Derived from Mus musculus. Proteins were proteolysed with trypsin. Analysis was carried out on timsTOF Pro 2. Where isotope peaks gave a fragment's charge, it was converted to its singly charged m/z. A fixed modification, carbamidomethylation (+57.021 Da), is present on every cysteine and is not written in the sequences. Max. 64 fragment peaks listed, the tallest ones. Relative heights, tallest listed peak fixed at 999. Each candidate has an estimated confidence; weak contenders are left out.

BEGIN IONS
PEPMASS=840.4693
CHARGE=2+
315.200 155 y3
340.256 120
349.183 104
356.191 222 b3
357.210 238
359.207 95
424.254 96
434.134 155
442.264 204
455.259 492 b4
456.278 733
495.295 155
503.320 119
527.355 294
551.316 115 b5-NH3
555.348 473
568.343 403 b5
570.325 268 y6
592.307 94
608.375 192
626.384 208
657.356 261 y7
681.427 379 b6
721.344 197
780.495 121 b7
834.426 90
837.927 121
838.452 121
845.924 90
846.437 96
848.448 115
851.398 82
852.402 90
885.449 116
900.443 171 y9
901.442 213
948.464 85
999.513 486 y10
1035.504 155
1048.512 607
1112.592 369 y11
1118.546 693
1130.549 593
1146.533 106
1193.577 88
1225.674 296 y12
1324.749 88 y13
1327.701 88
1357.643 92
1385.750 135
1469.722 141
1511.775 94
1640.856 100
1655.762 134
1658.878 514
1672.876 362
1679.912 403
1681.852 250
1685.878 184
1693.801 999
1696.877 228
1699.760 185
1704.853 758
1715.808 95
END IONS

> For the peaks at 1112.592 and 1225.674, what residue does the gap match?
A gap of 113.082 fits leucine or isoleucine (L/I), residue mass 113.084.

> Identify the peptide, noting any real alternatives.
NQLVLIVNESPASPAK
Conf.: almost certain